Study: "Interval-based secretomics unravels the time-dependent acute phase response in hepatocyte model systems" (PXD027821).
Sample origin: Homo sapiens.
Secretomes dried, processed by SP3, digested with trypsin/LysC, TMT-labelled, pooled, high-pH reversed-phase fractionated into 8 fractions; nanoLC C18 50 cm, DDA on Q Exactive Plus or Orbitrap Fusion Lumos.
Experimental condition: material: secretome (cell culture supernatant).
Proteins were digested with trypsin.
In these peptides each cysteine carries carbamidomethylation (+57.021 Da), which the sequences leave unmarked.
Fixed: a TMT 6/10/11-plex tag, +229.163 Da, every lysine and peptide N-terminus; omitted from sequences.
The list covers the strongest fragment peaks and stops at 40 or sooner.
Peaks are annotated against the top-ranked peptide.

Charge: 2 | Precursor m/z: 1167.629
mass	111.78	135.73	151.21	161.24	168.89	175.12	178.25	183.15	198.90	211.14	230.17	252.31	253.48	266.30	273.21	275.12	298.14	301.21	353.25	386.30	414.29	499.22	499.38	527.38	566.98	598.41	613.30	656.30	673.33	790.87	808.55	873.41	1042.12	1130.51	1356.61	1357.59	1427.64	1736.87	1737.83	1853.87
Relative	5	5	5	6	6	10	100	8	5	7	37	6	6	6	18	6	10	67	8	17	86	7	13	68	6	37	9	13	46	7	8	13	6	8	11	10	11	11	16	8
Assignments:
175.12: y1 +R
673.33: y6
873.41: y8 +AE
1130.51: y11 +AGE
1356.61: y13 +PE
1427.64: y14 +A
301.21: b1 +A
414.29: b2 +L
527.38: b3 +L
598.41: b4 +A
808.55: b6 +PL
656.30: y6-NH3
273.21: a1
386.30: a2
499.38: a3
183.15: internal PL-CO
211.14: internal PL
298.14: internal APE
499.22: internal PGSQE
230.17: intact tag
Putative IDs:
1. ALLAPLVAPEAGEAEPGSQER: almost certain
Elemental formula: C99[13C]4H169N26[15N]O34
Calculated mass: 2333.2430 Da
Matched intensity: 68%
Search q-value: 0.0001
Taxon: Homo sapiens
Measured neutral mass: 2333.243 Da